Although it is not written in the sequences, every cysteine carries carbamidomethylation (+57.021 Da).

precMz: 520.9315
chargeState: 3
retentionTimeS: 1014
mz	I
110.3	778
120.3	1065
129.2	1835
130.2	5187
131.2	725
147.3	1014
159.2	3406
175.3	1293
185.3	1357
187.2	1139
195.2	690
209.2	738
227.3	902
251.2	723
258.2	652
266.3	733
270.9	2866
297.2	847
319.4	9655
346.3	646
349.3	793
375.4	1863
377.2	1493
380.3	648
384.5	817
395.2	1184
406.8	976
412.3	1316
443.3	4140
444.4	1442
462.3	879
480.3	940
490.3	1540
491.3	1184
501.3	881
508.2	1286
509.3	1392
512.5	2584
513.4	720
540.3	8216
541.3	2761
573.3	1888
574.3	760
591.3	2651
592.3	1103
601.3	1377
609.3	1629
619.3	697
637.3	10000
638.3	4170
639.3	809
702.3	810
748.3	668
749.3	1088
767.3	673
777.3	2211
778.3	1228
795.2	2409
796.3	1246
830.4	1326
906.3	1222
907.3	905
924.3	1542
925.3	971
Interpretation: EGAHLTWEPPPAQK (0.99)
PTMs: none; Molecular formula: C71H105N19O21; Monoisotopic mass: 1559.7732 Da; Mass error: -0.4 ppm; Intensity explained: 63%; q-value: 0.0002; Source protein: Host cell factor (Hcf, Q9V4C8); Residues: 1358-1371; Residues the ladder does not order: E1-G2, A3-H4, A12-Q13
Identified fragments:
147.3 y1
346.3 y3
443.3 y4
540.3 y5
270.9 y5++
637.3 y6
319.4 y6++
187.2 b2
395.2 b4
508.2 b5
609.3 b6
795.2 b7
924.3 b8
619.3 y6-H2O
748.3 y7-H2O
490.3 b5-H2O
591.3 b6-H2O
777.3 b7-H2O
906.3 b8-H2O
110.3 immonium H
159.2 immonium W
444.4 y4 isotope
541.3 y5 isotope
592.3 b6-H2O isotope
638.3 y6 isotope
778.3 b7-H2O isotope
796.3 b7 isotope
907.3 b8-H2O isotope
925.3 b8 isotope

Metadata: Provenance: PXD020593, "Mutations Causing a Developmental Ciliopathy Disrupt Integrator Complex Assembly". The study covers Drosophila melanogaster and Homo sapiens. The digest was prepared with trypsin. Acquired on Orbitrap Fusion. The fragment scans are low resolution (about ±0.5 m/z).